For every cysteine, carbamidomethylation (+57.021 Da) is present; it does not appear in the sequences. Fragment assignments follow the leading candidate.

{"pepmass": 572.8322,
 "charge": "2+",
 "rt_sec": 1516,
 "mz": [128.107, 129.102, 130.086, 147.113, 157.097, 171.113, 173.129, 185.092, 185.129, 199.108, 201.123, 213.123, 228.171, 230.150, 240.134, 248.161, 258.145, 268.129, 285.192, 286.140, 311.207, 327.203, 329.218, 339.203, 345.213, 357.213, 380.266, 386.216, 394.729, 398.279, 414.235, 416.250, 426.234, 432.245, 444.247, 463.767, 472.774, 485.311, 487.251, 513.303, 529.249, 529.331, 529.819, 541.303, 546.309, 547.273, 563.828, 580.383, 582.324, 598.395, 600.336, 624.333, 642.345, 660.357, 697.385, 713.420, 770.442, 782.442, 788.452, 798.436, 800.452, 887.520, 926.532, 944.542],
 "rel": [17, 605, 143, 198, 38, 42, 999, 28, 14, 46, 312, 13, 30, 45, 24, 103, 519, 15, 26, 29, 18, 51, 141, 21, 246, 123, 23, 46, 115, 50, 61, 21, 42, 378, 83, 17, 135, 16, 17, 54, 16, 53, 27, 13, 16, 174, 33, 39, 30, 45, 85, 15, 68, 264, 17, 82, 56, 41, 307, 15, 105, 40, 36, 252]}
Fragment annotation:
- y1-H2O, 129.102
- y1-NH3, 130.086
- y1, 147.113
- int. GV, 157.097
- int. LG, 171.113
- a2, 173.129
- int. SP, 185.092
- int. PT, 199.108
- b2, 201.123
- int. VK, 228.171
- a3, 230.150
- b3-H2O, 240.134
- y2, 248.161
- b3, 258.145
- int. SPT-H2O, 268.129
- int. GVK, 285.192
- int. SPT, 286.140
- y3-H2O, 327.203
- a4, 329.218
- b4-H2O, 339.203
- y3, 345.213
- b4, 357.213
- y7-NH3++, 386.216
- y7++, 394.729
- int. LGVK, 398.279
- y4-H2O, 414.235
- y4, 432.245
- int. KIDS, 444.247
- y9-H2O++, 463.767
- y9++, 472.774
- b5, 485.311
- y5, 547.273
- parent-H2O++, 563.828
- b6-H2O, 580.383
- b6, 598.395
- y6-H2O, 642.345
- y6, 660.357
- b7, 713.420
- y7-H2O, 770.442
- b8-H2O, 782.442
- y7, 788.452
- b8, 800.452
- y8, 887.520
- y9-H2O, 926.532
- y9, 944.542
Rank 1: SLGVKIDSPTK (near certain)
Precursor error: -0.1 ppm
Share of listed intensity explained: 92%
Bond coverage: 9 of 10
Neutral mass: 1143.650 Da
Order taken from the database: S1-L2

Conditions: Recorded for this sample: run type: standard. The peptide ions were fragmented by HCD. Material: synthetic peptides.